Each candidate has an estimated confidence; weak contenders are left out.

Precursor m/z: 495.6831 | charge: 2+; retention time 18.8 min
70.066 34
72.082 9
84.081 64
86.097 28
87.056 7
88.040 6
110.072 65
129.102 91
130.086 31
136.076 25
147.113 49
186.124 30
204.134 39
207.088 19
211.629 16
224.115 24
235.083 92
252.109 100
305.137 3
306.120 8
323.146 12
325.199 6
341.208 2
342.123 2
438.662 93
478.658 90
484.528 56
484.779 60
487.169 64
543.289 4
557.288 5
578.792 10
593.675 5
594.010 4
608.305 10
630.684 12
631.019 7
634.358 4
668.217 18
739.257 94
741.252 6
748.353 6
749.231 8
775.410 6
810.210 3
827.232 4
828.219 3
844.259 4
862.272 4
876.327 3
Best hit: NHACE[Dehydrated]M[Oxidation]CGK
Probability: 85%
Mods: dehydration on E5 and oxidation on M6; Formula: C37H59N13O13S3; Calculated mass: 989.3517 Da; Error: -0.1 ppm; Bond coverage: 5 of 8; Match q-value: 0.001; Order not fixed by the main ion series: C4-C7
Peak annotations:
147.113	y1
204.134	y2
668.217	y6
739.257	y7
438.662	y8^2
252.109	b2
323.146	b3
844.259	b8
129.102	y1-H2O
130.086	y1-NH3
186.124	y2-H2O
235.083	b2-NH3
305.137	b3-H2O
306.120	b3-NH3
827.232	b8-NH3
87.056	a1
224.115	a2
487.169	prec-NH3^2
84.081	imm(K-NH3)
110.072	imm(H)

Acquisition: This sample is of Mus musculus origin. The sample: material: nuclear extract; extract: GFP-trap immunoprecipitate. Digestion was done with trypsin. Setup: Q Exactive HF-X, HCD.